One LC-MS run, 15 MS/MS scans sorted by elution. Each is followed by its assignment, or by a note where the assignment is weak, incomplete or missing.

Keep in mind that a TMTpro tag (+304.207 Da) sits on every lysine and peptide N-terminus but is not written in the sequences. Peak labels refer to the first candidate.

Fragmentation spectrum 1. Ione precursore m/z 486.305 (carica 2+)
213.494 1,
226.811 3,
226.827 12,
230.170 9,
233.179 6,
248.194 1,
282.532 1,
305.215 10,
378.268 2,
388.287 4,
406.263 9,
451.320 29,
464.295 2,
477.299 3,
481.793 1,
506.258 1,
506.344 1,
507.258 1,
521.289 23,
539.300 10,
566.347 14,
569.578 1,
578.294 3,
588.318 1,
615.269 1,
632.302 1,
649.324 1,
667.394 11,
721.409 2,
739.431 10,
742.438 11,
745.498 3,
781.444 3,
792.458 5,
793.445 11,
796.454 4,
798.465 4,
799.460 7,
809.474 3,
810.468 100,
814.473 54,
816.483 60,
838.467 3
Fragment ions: nothing assigned
Best hit: unidentified

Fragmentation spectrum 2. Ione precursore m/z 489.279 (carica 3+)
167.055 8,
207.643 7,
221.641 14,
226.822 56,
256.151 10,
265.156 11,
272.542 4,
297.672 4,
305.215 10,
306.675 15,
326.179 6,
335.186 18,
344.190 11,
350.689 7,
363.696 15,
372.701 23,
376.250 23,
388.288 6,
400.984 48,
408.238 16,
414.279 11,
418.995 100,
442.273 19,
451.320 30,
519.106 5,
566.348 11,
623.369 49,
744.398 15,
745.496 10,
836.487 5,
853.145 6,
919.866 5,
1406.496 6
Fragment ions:
221.641  b1^2
256.151  b2-H2O^2
265.156  b2^2
305.215  cleaved tag
306.675  b3-H2O^2
335.186  b4-H2O^2
344.190  b4^2
363.696  b5-H2O^2
372.701  b5^2
414.279  a1
442.273  b1
451.320  y1
566.348  y2
623.369  y3
744.398  b5
836.487  y6
Best hit: HSTGGVGDK, 0.99
Intensity explained: 46%
Bonds covered: 8 of 8
Taxon: Bdellovibrio bacteriovorus
Residues the ladder does not order: none

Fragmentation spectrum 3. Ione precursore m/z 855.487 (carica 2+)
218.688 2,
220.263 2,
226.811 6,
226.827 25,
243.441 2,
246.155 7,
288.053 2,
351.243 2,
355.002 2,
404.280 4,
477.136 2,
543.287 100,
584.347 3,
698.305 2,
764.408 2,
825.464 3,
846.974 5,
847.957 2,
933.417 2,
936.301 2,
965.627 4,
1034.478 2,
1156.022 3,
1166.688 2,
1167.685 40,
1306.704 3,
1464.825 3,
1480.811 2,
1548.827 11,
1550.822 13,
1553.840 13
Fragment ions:
246.155  y2
404.280  b1
543.287  y5
584.347  b5^2
764.408  KESD internal
846.974  p-NH3^2
965.627  b3
1167.685  b5
1464.825  b8
Best hit: VKESDPAEAR, 0.90
Intensity explained: 61%
Bonds covered: 4 of 9
Taxon: Bdellovibrio bacteriovorus
Residues the ladder does not order: K2-E3, S4-D5, P6-E8, A9-R10

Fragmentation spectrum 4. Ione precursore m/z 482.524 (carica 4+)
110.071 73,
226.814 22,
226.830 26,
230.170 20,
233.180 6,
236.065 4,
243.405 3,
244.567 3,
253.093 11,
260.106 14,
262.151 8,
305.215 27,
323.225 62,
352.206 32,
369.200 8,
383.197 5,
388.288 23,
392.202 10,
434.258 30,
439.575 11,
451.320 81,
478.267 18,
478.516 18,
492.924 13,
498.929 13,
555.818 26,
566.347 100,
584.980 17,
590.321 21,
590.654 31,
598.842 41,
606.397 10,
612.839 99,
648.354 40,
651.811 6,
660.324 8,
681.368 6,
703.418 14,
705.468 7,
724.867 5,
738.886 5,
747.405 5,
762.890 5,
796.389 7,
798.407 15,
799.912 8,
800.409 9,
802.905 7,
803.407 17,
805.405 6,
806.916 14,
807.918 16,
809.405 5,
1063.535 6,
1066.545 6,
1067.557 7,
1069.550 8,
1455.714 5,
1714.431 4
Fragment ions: nothing assigned
Best hit: not identified

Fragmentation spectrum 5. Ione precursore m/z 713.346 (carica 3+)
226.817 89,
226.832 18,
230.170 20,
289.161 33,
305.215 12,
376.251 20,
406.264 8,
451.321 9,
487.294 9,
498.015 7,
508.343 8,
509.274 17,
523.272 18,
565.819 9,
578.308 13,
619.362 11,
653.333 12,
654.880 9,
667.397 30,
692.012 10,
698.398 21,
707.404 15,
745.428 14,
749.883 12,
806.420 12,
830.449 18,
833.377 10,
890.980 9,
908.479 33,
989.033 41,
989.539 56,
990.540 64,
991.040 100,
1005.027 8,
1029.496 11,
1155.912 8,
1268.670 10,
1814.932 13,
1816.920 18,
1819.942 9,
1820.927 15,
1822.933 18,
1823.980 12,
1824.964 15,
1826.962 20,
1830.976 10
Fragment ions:
289.161  y2
305.215  cleaved tag
406.264  b1
523.272  b7^2
653.333  b9^2
692.012  p-CH4SO^3
833.377  y7
908.479  b6
1029.496  y9-CH4SO
Best hit: TTGWSAHIM(ox)EQTADNR, 0.90
Intensity explained: 16%
Bonds covered: 5 of 15
Taxon: Bdellovibrio bacteriovorus
Residues the ladder does not order: T2-A6, I8-M9, E10-D14, N15-R16

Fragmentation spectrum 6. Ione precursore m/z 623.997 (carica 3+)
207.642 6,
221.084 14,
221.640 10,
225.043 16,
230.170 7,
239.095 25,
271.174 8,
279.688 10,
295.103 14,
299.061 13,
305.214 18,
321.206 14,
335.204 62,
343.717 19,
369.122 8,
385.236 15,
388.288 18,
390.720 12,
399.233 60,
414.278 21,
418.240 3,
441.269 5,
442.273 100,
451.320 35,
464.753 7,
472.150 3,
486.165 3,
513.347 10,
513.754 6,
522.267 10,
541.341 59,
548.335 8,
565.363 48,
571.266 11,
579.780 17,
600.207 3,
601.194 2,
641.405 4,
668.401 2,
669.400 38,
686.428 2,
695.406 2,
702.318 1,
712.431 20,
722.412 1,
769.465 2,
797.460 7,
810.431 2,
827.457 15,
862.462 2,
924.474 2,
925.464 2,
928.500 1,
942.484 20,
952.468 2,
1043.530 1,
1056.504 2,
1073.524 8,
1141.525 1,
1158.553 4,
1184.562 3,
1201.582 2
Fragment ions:
221.640  b1^2
271.174  b2^2
305.214  cleaved tag
335.204  b3^2
390.720  b4-NH3^2
399.233  b4^2
414.278  a1
442.273  b1
451.320  y1
464.753  b5^2
513.347  a2
513.754  b6-NH3^2
522.267  b6^2
541.341  b2
548.335  y2-NH3
565.363  y2
571.266  b7-NH3^2
579.780  b7^2
641.405  a3
669.400  b3
695.406  y3-NH3
712.431  y3
769.465  a4
797.460  b4
810.431  y4-NH3
827.457  y4
924.474  y5-H2O
925.464  y5-NH3
928.500  b5
942.484  y5
1043.530  b6
1056.504  y6-NH3
1073.524  y6
1141.525  b7-NH3
1158.553  b7
1184.562  y7-NH3
1201.582  y7
Best hit: HVQQMDDFNK, 0.99
Intensity explained: 76%
Bonds covered: 9 of 9
Taxon: Bdellovibrio bacteriovorus
Residues the ladder does not order: none

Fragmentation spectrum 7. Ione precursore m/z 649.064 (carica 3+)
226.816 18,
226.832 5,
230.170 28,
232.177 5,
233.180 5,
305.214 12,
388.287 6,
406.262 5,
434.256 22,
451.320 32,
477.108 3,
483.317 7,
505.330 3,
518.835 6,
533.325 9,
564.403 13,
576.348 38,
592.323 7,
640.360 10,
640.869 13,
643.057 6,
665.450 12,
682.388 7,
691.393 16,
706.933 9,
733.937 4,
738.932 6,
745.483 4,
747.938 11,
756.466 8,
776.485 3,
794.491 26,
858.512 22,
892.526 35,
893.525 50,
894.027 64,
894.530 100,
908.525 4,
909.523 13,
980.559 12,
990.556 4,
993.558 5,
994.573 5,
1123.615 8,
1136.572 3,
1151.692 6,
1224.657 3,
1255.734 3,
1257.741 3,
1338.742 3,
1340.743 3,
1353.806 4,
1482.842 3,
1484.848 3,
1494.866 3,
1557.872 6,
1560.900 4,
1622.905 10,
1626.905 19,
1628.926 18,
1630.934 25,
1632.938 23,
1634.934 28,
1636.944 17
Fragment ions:
305.214  cleaved tag
406.262  a1
434.256  b1
451.320  y1
483.317  b3^2
505.330  a2
518.835  b4^2
533.325  b2
564.403  y2
576.348  b5^2
640.869  b6^2
643.057  p-H2O^3
665.450  y3
682.388  b7-H2O^2
691.393  b7^2
706.933  y7^2
738.932  b8-H2O^2
747.938  b8^2
756.466  y8^2
776.485  y4-H2O
794.491  y4
909.523  y5
980.559  y6
1151.692  b5
1494.866  b8
Best hit: EVKADETLK, 0.99
Intensity explained: 34%
Bonds covered: 8 of 8
Taxon: Bdellovibrio bacteriovorus
Residues the ladder does not order: none

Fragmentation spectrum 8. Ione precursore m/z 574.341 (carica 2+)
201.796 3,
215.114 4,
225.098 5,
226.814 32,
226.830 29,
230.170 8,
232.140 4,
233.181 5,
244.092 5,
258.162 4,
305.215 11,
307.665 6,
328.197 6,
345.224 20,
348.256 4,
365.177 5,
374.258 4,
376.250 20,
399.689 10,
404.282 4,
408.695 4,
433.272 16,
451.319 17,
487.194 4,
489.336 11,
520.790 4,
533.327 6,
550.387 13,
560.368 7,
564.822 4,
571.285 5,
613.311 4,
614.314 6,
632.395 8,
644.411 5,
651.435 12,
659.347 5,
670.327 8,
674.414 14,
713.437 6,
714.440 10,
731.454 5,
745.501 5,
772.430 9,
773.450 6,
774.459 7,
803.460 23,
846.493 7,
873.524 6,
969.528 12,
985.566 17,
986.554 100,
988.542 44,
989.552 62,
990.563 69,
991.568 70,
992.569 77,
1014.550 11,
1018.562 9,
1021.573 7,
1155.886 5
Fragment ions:
215.114  y2-NH3
232.140  y2
305.215  cleaved tag
328.197  y3-NH3
345.224  y3
348.256  a1
376.250  b1
489.336  b2
560.368  b3
571.285  y5-NH3
659.347  y6
674.414  b4
772.430  y7
803.460  b5
Best hit: ALANELGR, 0.90
Intensity explained: 16%
Bonds covered: 6 of 7
Taxon: Bdellovibrio bacteriovorus
Residues the ladder does not order: G7-R8

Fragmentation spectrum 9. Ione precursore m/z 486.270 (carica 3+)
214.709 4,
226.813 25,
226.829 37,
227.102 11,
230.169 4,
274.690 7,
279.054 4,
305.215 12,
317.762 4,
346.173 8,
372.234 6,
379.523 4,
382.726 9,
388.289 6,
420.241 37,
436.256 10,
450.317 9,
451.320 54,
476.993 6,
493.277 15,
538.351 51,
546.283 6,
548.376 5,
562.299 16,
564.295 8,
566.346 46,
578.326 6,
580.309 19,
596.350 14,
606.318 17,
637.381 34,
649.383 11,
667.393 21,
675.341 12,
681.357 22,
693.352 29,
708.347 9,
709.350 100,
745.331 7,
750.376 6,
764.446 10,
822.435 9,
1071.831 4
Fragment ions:
305.215  cleaved tag
382.726  y4^2
420.241  b1
451.320  y1
538.351  y2
578.326  a2
606.318  b2
649.383  y3-H2O
667.393  y3
675.341  b3-H2O
693.352  b3
764.446  y4
Best hit: DWSPESK, 0.99
Intensity explained: 37%
Bonds covered: 6 of 6
Taxon: Bdellovibrio bacteriovorus
Residues the ladder does not order: none

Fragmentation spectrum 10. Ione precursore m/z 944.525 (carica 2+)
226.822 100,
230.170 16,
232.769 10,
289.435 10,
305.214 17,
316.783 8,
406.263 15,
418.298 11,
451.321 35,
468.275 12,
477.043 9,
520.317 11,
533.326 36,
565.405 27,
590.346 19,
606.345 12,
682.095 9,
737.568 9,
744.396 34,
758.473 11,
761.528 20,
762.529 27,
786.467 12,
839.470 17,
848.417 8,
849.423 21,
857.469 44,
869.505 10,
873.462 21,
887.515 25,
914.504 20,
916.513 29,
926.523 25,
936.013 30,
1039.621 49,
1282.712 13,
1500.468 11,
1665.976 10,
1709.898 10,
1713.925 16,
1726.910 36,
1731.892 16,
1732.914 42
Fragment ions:
305.214  cleaved tag
406.263  b1
520.317  y6^2
606.345  b3
849.423  b6
857.469  b11^2
926.523  y5
936.013  p-NH3^2
1039.621  y6
1282.712  y9
1713.925  b11
Best hit: TAEAGDLKGFDR, 0.90
Intensity explained: 27%
Bonds covered: 5 of 11
Taxon: Bdellovibrio bacteriovorus
Residues the ladder does not order: A2-E3, A4-D6, K8-D11

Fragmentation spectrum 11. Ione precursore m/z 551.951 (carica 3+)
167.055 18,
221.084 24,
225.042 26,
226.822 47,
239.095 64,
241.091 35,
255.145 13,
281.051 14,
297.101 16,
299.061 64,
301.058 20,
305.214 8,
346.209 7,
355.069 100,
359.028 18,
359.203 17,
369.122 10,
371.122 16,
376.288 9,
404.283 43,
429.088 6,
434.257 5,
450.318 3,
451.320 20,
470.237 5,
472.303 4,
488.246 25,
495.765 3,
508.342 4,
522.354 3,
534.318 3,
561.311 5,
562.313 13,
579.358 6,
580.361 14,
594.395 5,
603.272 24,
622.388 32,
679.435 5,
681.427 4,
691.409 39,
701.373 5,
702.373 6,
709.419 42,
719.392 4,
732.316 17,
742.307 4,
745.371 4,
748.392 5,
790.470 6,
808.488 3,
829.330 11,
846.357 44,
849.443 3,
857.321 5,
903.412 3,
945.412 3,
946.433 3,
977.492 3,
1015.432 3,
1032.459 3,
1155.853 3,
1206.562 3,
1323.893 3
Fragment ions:
255.145  y2-NH3
305.214  cleaved tag
359.203  y3
376.288  a1
404.283  b1
470.237  y4-H2O
488.246  y4
594.395  a3
603.272  y5
622.388  b3
681.427  a4
691.409  b4-H2O
709.419  b4
732.316  y6
790.470  b5-H2O
808.488  b5
829.330  y7-NH3
846.357  y7
1015.432  y9-NH3
1032.459  y9
Best hit: VFASVNEDESPR, 0.99
Intensity explained: 36%
Bonds covered: 8 of 11
Taxon: Bdellovibrio bacteriovorus
Residues the ladder does not order: F2-A3, S10-R12

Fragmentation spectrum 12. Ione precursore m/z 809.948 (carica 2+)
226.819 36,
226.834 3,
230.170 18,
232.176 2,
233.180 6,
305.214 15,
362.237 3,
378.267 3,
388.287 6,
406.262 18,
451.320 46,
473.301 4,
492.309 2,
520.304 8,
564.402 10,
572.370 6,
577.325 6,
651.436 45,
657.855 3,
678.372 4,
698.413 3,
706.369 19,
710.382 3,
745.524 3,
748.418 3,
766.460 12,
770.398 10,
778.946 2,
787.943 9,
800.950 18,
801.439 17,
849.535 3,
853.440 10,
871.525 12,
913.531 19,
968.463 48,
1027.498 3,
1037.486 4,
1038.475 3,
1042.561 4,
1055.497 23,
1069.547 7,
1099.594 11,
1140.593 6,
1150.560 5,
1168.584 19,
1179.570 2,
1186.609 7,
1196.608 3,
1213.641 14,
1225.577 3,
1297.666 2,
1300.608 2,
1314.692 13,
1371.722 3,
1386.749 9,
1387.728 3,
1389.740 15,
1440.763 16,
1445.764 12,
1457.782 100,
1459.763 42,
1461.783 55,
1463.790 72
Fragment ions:
305.214  cleaved tag
378.267  a1
406.262  b1
451.320  y1
492.309  a2
520.304  b2
564.402  y2
577.325  b3
651.436  y3
678.372  a4
706.369  b4
766.460  y4
800.950  p-H2O^2
801.439  p-NH3^2
853.440  b5
913.531  y5
968.463  b6
1027.498  a7
1037.486  b7-H2O
1038.475  b7-NH3
1055.497  b7
1099.594  y7
1150.560  b8-H2O
1168.584  b8
1196.608  y8-NH3
1213.641  y8
Best hit: TNGEFDSLK, 0.99
Intensity explained: 43%
Bonds covered: 8 of 8
Taxon: Bdellovibrio bacteriovorus
Residues the ladder does not order: none

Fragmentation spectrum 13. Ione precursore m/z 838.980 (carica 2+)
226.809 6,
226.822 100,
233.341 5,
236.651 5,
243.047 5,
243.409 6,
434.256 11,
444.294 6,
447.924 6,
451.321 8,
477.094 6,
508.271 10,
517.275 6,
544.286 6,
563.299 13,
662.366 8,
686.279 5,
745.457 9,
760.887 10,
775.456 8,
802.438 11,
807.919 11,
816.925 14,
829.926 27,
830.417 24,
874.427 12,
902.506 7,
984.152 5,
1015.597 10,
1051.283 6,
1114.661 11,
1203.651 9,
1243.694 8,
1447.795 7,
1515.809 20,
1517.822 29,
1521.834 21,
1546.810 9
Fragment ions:
434.256  b1
563.299  b2
662.366  b3
775.456  b4
902.506  y9
1015.597  y10
1114.661  y11
1203.651  b9
1243.694  y12
Best hit: EEVLGNSAVIVSR, 0.90
Intensity explained: 18%
Bonds covered: 5 of 12
Taxon: Bdellovibrio bacteriovorus
Residues the ladder does not order: G5-V9, I10-R13

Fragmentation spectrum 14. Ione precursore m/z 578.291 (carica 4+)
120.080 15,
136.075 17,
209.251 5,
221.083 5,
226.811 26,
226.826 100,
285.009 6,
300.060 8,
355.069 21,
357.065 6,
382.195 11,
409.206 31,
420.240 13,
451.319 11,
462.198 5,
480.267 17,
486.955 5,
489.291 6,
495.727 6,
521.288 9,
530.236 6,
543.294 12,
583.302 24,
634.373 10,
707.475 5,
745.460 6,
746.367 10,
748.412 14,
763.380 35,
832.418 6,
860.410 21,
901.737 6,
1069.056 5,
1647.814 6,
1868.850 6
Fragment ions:
120.080  immonium F
136.075  immonium Y
382.195  y7^2
420.240  b1
462.198  NFEA internal
480.267  y4
543.294  y10-H2O^2
583.302  b2
746.367  b3
763.380  y7
832.418  a4
860.410  b4
Best hit: DYYNFEALNIPADHPAR, 0.90
Intensity explained: 37%
Bonds covered: 6 of 16
Taxon: Bdellovibrio bacteriovorus
Residues the ladder does not order: F5-I10, P11-D13, H14-R17

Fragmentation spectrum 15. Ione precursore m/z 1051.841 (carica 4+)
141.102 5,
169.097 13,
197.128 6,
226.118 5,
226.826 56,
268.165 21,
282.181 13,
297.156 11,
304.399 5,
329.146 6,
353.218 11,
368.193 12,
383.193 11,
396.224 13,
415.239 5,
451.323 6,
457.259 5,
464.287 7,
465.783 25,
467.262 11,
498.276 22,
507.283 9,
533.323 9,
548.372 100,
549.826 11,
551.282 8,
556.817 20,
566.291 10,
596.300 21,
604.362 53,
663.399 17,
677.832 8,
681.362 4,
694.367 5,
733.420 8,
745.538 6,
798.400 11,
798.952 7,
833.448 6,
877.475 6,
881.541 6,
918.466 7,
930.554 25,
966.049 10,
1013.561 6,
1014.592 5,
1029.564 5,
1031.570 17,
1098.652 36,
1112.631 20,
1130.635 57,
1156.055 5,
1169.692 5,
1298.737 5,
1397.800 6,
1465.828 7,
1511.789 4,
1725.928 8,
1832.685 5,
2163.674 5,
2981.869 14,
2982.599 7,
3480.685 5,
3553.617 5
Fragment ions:
141.102  AP-CO internal
169.097  AP internal
197.128  VP internal
226.118  PQ internal
268.165  VAP internal
282.181  PIA internal
297.156  APQ internal
329.146  QAE internal
353.218  PIAA internal
368.193  PAQA internal
383.193  PAVD internal
396.224  VAPQ internal
451.323  y1
464.287  PVPVA internal
465.783  y6^2
467.262  PAVQA internal
533.323  b2
548.372  y2
549.826  y8^2
551.282  PAPAVD internal
566.291  PTPAQA internal
596.300  PAVQAE internal
604.362  b3
663.399  y3
733.420  y12^2
930.554  y6
966.049  y17^2
1013.561  b7-H2O
1031.570  b7
1098.652  y8
1112.631  b8-H2O
1130.635  b8
1169.692  y9
1298.737  b10
1397.800  b11
1465.828  y12
1725.928  b14
Best hit: EVAPQTTVPAVQAEPIAAPVPVAPTPAQAPAPAVDPK, 0.90
Intensity explained: 71%
Bonds covered: 15 of 36
Taxon: Bdellovibrio bacteriovorus
Residues the ladder does not order: E1-V2, P4-T7, P9-A10, Q12-E14, P15-V20, P21-T25, P26-Q28, P30-A31, P32-V34

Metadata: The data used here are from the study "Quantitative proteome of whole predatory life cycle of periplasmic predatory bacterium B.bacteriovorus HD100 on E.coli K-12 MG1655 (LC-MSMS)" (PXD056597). This sample is of Bdellovibrio bacteriovorus HD100 origin. Conditions of this sample: strain: HD100 and K-12 MG1655; material: cell pellet; genotype: wild type; medium: Ca/HEPES buffer. Enzyme: trypsin. The instrument was Orbitrap Fusion Lumos.